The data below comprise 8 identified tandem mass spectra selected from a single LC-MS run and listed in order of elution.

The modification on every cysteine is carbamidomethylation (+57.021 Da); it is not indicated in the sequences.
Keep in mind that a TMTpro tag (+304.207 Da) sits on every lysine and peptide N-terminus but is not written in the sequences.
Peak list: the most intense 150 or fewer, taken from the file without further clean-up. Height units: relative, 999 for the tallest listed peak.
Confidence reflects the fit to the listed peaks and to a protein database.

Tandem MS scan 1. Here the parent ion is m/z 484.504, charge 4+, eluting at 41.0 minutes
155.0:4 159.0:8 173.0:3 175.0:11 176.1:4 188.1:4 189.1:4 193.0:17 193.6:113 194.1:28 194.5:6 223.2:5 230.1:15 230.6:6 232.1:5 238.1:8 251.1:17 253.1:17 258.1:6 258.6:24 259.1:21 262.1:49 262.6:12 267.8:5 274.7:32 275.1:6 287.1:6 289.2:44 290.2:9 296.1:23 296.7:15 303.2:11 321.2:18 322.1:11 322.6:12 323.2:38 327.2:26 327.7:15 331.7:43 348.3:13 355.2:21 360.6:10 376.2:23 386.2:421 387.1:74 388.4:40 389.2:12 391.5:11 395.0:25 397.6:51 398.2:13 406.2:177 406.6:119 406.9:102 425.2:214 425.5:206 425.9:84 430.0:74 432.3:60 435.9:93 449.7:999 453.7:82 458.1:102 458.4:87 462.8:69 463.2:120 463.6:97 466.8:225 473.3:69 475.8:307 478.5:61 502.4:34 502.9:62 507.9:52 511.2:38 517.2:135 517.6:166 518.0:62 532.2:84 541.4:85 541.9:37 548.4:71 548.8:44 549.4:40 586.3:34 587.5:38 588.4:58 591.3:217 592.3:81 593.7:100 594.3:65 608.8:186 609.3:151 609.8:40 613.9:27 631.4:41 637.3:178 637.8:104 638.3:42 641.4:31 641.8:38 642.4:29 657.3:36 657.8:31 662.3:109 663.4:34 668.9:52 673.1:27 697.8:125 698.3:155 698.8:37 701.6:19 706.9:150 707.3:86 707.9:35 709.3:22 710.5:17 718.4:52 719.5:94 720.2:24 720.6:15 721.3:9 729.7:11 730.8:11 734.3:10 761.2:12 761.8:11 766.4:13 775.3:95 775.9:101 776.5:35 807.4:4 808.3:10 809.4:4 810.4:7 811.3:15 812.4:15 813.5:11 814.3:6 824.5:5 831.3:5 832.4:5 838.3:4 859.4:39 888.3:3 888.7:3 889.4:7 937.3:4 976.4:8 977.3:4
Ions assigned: y3 +GGR at 289.2 | y4 +P at 386.2 | y4 2+ at 193.6 | y7 +SVH at 709.3 | y11 2+ at 608.8 | y12 2+ +G at 637.3 | y12 3+ at 425.5 | b1 +A at 376.2 | b4 +TGG at 591.3 | b5 +A at 662.3 | b6 +G at 719.5 | b10 2+ at 613.9 | b11 2+ +S at 657.3 | b12 2+ +V at 706.9 | b13 2+ +H at 775.9 | b12-H2O 2+ at 697.8 | y4 M+1 at 387.1 | b4 M+1 at 592.3 | b5 M+1 at 663.4
Interpretation: ATGGAGPCHLSVHPGGR
How sure: secure
PTMs: only the fixed ones; Molecular formula: C75[13C]7H132N26[15N]2O24S; Intensity explained: 26%

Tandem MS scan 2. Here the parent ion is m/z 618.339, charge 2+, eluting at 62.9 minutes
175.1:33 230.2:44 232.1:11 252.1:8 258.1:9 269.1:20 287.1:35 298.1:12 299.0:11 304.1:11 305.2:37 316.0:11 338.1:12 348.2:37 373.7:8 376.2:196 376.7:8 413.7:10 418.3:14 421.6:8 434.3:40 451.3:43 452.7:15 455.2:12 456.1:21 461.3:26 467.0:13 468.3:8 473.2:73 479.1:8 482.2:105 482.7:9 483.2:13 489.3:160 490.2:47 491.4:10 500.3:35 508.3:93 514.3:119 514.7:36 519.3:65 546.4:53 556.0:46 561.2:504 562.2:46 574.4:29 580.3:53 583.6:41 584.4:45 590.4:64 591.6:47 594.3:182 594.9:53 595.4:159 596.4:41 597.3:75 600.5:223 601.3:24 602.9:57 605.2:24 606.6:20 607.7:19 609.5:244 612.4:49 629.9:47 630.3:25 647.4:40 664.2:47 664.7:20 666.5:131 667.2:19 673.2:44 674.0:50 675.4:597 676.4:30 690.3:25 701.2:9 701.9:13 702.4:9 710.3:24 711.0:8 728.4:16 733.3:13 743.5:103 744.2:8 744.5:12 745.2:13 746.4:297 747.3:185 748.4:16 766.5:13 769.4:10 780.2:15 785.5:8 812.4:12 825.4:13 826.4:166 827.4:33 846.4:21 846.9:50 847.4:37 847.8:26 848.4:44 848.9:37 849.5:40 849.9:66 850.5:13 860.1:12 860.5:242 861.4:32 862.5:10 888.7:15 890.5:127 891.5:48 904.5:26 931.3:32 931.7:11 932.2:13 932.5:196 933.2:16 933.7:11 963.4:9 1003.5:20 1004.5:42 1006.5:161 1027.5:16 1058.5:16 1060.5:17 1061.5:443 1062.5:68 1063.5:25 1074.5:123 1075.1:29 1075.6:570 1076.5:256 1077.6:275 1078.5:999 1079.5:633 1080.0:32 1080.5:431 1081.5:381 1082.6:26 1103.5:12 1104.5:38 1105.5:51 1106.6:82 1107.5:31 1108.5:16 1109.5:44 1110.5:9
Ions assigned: y1 +R at 175.1 | y3 +WE at 490.2 | y4 +A at 561.2 | y5 +E at 690.3 | y6 +G at 747.3 | y7 +L at 860.5 | b1 +A at 376.2 | b2 +L at 489.3 | b3 +G at 546.4 | b4 +E at 675.4 | b5 +A at 746.4 | b6 +W at 932.5 | b7 +E at 1061.5 | y3-NH3 at 473.2 | a1 at 348.2 | a2 at 461.3 | a4 at 647.4 | a6 at 904.5 | p-H2O 2+ at 609.5 | y3 M+1 at 491.4 | y4 M+1 at 562.2 | b4 M+1 at 676.4 | y6 M+1 at 748.4 | y7 M+1 at 861.4 | b7 M+1 at 1062.5
Interpretation: ALGEAWER
How sure: secure
PTMs: only the fixed ones; Molecular formula: C49[13C]7H87N13[15N]2O16; Intensity explained: 31%

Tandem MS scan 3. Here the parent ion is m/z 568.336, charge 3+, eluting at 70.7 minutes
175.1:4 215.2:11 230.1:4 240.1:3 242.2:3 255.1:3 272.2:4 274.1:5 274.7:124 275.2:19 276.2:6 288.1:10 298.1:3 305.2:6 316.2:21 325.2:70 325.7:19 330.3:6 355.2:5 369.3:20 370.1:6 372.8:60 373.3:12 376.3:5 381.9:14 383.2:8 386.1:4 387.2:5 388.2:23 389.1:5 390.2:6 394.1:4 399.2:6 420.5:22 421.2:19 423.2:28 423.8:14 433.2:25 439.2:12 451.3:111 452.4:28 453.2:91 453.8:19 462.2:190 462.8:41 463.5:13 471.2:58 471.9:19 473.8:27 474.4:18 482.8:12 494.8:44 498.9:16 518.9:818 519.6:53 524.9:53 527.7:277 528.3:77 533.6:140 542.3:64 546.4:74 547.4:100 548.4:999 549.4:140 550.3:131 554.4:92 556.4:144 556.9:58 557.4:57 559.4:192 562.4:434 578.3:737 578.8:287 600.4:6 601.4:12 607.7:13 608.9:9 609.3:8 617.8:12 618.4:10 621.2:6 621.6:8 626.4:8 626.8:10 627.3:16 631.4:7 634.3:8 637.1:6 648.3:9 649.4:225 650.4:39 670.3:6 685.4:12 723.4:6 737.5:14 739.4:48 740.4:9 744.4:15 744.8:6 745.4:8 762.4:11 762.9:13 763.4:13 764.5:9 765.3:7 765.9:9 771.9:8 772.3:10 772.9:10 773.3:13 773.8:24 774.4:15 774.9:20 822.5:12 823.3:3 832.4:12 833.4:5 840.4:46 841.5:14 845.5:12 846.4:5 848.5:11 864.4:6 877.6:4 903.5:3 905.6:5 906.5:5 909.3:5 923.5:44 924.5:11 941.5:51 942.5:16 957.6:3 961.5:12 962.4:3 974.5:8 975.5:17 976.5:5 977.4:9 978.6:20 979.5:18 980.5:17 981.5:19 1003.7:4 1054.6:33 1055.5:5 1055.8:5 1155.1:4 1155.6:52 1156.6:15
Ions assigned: y1 +K at 451.3 | y2 +P at 548.4 | y2 2+ at 274.7 | y3 +T at 649.4 | y3 2+ at 325.2 | y7 2+ at 556.4 | b4 at 739.4 | b5 +T at 840.4 | b6 +T at 941.5 | b6 2+ at 471.2 | b7 +L at 1054.6 | b7 2+ at 527.7 | b8 +T at 1155.6 | b8 2+ at 578.3 | y6-H2O 2+ at 473.8 | y7-H2O 2+ at 547.4 | b6-H2O at 923.5 | b6-H2O 2+ at 462.2 | b7-H2O 2+ at 518.9 | p-H2O 3+ at 562.4 | y1 M+1 at 452.4 | y2 M+1 at 549.4 | y3 M+1 at 650.4 | b4 M+1 at 740.4 | b5 M+1 at 841.5 | b6-H2O M+1 at 924.5 | b6 M+1 at 942.5 | b7 M+1 at 1055.5 | b8 M+1 at 1156.6
Interpretation: DTAFTTLTPK
How sure: secure
PTMs: only the fixed ones; Molecular formula: C65[13C]14H129N13[15N]4O23; Intensity explained: 65%

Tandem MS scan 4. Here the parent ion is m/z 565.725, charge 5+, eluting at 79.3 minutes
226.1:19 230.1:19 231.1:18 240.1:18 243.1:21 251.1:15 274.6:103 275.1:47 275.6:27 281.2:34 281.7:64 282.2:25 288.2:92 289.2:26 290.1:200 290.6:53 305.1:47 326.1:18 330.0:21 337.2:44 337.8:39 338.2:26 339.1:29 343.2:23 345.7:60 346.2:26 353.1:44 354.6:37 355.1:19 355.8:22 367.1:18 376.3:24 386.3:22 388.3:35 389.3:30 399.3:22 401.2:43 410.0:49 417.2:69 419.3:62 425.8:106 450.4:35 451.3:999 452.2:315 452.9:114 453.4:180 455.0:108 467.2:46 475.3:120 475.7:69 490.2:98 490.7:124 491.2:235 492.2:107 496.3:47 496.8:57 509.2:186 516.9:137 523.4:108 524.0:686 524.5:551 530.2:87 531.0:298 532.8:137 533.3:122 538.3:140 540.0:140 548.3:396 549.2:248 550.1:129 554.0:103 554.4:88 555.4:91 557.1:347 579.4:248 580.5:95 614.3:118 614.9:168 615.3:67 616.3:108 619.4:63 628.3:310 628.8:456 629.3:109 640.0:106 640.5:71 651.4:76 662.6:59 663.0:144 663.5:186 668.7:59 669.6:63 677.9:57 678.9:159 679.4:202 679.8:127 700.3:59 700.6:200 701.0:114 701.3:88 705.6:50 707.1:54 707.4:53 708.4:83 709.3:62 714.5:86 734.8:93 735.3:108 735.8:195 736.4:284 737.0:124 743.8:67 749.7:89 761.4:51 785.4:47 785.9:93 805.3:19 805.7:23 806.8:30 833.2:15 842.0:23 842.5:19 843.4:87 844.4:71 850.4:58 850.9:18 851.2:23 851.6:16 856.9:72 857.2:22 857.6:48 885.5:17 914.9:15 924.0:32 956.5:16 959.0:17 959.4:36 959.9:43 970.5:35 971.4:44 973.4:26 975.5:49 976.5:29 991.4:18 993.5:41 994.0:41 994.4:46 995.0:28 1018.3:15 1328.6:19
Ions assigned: y1 +K at 451.3 | y2 +Q at 579.4 | y2 2+ at 290.1 | y3 +E at 708.4 | y5 2+ +SI at 455.0 | y8 2+ +EFA at 628.8 | y9 2+ +V at 677.9 | y10 2+ +N at 735.3 | b2 2+ +IK at 425.8 | b3 2+ +V at 475.3 | b4 2+ +D at 532.8 | b6 2+ +YE at 678.9 | b7 2+ +N at 735.8 | b8 2+ +V at 785.9 | y1 M+1 at 452.2 | y2 M+1 at 580.5
Interpretation: IKVDYENVEFASIEQK
How sure: secure
PTMs: only the fixed ones; Molecular formula: C110[13C]21H209N23[15N]6O38; Intensity explained: 24%

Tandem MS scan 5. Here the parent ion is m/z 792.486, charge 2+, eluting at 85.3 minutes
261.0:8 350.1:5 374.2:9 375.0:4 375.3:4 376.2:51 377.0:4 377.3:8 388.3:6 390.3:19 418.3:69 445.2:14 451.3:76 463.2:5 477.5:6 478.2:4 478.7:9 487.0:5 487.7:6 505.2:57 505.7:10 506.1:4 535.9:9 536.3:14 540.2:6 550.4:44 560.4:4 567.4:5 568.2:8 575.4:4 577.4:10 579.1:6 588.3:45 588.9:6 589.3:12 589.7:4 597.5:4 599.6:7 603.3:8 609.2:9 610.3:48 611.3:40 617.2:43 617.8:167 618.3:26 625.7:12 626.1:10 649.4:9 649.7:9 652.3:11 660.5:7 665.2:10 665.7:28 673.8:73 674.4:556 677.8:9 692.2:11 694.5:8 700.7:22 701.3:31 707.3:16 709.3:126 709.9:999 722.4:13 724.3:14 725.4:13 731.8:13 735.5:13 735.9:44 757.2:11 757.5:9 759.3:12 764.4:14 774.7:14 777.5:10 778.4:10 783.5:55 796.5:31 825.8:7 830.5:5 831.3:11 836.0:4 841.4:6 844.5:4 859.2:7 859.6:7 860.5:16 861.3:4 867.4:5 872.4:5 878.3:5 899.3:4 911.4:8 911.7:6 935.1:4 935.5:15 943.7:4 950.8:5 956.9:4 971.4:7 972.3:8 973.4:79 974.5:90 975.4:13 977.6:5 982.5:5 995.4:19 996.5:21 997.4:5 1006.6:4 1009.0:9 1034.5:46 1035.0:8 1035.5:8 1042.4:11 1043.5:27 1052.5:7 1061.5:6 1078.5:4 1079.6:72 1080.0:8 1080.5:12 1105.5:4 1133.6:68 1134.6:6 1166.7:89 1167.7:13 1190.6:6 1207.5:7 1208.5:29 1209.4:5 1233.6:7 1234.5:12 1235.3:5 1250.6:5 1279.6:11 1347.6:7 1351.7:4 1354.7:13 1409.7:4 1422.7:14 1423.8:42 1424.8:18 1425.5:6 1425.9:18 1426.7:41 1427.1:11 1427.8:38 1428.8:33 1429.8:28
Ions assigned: y1 +K at 451.3 | y2 +V at 550.4 | y4 +FV at 796.5 | y7 +PAD at 1079.6 | y8 +S at 1166.7 | b1 +L at 418.3 | b2 +S at 505.2 | b7 at 1034.5 | b8 +V at 1133.6 | p-H2O 2+ at 783.5 | b8 M+1 at 1134.6 | y8 M+1 at 1167.7
Interpretation: LSPADFVVK
How sure: probable
PTMs: only the fixed ones; Molecular formula: C62[13C]14H124N12[15N]4O19; Intensity explained: 15%

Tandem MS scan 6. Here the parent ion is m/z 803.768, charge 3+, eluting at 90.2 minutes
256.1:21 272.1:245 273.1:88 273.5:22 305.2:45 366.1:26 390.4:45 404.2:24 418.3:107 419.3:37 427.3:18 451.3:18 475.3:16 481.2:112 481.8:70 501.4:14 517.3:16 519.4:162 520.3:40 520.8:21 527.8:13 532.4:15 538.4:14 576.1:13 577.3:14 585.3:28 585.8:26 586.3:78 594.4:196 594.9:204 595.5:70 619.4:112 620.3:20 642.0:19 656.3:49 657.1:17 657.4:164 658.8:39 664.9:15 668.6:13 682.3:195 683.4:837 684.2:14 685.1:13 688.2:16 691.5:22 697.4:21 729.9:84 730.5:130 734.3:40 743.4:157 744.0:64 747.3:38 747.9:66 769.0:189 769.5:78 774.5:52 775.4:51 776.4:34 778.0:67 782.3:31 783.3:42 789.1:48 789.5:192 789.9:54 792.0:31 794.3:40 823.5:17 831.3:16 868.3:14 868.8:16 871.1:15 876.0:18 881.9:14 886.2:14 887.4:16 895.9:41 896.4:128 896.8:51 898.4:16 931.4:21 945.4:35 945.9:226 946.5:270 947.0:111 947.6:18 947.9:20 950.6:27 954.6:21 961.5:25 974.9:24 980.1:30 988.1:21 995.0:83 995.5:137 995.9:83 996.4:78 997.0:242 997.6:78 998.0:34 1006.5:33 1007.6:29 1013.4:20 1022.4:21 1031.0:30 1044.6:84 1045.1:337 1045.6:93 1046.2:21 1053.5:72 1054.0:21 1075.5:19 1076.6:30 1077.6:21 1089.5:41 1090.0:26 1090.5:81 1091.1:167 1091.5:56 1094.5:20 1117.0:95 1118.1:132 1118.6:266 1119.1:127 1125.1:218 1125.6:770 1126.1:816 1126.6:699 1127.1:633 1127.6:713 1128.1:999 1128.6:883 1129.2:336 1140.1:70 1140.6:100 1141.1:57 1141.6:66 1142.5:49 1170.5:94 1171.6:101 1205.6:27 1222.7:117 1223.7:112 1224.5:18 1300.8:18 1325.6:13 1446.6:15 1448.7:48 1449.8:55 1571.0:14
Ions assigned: y5 at 619.4 | y8 +RGE at 961.5 | y8 2+ at 481.2 | y9 +E at 1090.5 | y10 2+ +P at 594.4 | y16 2+ at 946.5 | b1 +L at 418.3 | b2 +T at 519.4 | b6 at 1006.5 | b8 +SE at 1222.7 | b10 +PE at 1448.7 | b13 2+ +RGE at 896.4 | b15 2+ +VV at 995.5 | b16 2+ +V at 1044.6 | b17 2+ +F at 1118.6 | y2-NH3 at 305.2 | y3-NH3 at 404.2 | y6-H2O at 730.5 | b1 M+1 at 419.3 | y5 M+1 at 620.3 | b8 M+1 at 1223.7
Interpretation: LTPWFGSEPERGEVVVFR
How sure: probable
PTMs: only the fixed ones; Molecular formula: C106[13C]7H170N26[15N]2O30; Intensity explained: 14%

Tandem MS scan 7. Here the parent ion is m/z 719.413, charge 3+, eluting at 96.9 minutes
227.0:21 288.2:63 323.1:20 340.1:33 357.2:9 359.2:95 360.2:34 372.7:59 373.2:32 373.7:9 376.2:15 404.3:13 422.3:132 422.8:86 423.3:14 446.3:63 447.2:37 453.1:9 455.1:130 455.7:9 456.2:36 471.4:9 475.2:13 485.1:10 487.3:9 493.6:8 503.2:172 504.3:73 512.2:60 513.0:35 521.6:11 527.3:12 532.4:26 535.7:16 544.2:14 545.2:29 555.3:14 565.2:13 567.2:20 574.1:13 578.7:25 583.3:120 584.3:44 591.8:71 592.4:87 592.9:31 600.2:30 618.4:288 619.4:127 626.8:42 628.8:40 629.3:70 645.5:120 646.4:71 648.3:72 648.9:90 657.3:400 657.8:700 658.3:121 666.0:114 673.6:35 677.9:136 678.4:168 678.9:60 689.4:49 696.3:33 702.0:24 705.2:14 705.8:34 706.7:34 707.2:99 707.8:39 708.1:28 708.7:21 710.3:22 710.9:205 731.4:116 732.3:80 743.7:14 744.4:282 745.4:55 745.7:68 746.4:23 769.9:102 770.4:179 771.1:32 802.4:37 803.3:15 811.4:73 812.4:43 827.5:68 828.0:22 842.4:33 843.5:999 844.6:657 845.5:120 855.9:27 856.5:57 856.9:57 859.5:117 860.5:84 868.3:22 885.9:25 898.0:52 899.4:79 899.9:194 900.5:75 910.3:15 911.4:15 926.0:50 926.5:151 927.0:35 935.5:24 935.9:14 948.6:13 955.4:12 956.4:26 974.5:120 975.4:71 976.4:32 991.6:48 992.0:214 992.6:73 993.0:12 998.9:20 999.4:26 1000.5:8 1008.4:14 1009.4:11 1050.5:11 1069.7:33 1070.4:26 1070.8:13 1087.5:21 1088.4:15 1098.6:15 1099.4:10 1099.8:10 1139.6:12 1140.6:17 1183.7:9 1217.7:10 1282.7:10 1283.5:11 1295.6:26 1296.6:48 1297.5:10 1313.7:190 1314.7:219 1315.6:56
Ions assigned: y2 +LR at 288.2 | y3 +A at 359.2 | y4 +S at 446.3 | y5 +G at 503.2 | y6 +D at 618.4 | y7 +L at 731.4 | y8 +A at 802.4 | y9 +G at 859.5 | y10 +D at 974.5 | y11 +L at 1087.5 | y13 +PE at 1313.7 | y13 2+ at 657.8 | y14 2+ +V at 707.2 | b3 +AVG at 532.4 | b4 +L at 645.5 | b5 +V at 744.4 | b6 +V at 843.5 | b8 +PE at 1069.7 | b9 2+ +L at 592.4 | b11 2+ +DG at 678.4 | b13 2+ +AL at 770.4 | b15 2+ +DG at 855.9 | b16 2+ +S at 899.9 | b18 2+ +AL at 992.0 | b17-H2O 2+ or b17-NH3 2+ at 926.5 | y6 M+1 at 619.4 | b5 M+1 at 745.4 | y8 M+1 at 803.3 | b6 M+1 at 844.6 | y9 M+1 at 860.5 | y10 M+1 at 975.4 | y11 M+1 at 1088.4
Interpretation: AVGLVVPELDGALDGSALR
How sure: secure
PTMs: only the fixed ones; Molecular formula: C89[13C]7H163N23[15N]2O30; Intensity explained: 52%

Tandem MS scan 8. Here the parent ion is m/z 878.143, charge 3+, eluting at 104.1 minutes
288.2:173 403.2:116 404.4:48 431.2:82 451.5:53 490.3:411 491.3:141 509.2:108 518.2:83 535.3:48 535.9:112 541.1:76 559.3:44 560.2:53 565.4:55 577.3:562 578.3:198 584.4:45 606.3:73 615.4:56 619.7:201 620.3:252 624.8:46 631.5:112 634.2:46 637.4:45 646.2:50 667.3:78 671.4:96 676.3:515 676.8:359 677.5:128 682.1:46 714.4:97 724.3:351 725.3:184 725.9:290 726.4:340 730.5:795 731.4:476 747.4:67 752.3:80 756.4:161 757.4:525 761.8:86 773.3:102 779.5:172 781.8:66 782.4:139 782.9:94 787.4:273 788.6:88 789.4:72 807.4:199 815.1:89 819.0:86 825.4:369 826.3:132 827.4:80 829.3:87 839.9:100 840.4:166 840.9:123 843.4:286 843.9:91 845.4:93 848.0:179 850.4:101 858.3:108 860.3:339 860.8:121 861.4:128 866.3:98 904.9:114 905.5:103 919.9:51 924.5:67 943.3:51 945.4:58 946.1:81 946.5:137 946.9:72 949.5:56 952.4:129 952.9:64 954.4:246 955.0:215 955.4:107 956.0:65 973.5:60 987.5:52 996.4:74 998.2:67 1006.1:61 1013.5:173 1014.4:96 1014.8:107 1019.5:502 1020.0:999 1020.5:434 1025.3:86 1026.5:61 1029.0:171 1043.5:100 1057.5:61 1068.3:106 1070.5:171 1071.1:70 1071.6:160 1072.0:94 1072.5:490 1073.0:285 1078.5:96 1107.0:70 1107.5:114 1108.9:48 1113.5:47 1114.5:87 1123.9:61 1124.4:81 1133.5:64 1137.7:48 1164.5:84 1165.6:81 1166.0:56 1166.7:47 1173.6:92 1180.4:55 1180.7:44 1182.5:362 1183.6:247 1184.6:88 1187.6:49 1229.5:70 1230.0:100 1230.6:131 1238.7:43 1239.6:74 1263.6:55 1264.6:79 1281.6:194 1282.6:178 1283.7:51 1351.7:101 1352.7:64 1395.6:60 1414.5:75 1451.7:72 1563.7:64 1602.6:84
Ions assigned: y2 +LR at 288.2 | y3 +D at 403.2 | y4 +S at 490.3 | y5 +S at 577.3 | y6 +F at 724.3 | y7 +T at 825.4 | y8 +E at 954.4 | y10 +DL at 1182.5 | y11 +V at 1281.6 | y14 2+ +PAL at 782.4 | y21 2+ at 1107.5 | b4 at 730.5 | b5 +G at 787.4 | b7 +PE at 1013.5 | b10 +GPA at 1238.7 | b11 2+ +L at 676.3 | b12 2+ +V at 725.9 | b14 2+ +DL at 839.9 | b16 2+ +ET at 955.0 | b18 2+ +FS at 1072.5 | b20 2+ +SD at 1173.6 | b21 2+ +L at 1230.0 | y5-H2O at 559.3 | y5-NH3 at 560.2 | y7-H2O at 807.4 | y11-H2O at 1263.6 | y11-NH3 at 1264.6 | b16-H2O 2+ at 946.1 | b17-H2O 2+ at 1019.5 | y4 M+1 at 491.3 | y5 M+1 at 578.3 | y6 M+1 at 725.3 | b4 M+1 at 731.4 | b5 M+1 at 788.6 | y7 M+1 at 826.3 | b7 M+1 at 1014.4 | y10 M+1 at 1183.6 | y11 M+1 at 1282.6
Interpretation: NVLVGPEGPALVDLETFSSDLR
How sure: secure
PTMs: only the fixed ones; Molecular formula: C111[13C]7H191N27[15N]2O38; Intensity explained: 41%

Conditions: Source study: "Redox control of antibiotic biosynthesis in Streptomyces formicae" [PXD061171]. The sample originates from Streptomyces formicae. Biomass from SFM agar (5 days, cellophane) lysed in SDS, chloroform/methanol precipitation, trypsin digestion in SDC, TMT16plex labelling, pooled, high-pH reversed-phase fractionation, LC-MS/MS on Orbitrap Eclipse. Experimental condition: material: whole-cell biomass; medium: SFM agar; time: 5 days growth. Digest: trypsin. Fragmentation was carried out by CID, with Orbitrap Eclipse as the instrument. Low-resolution MS/MS; allow 0.5 m/z on fragment masses.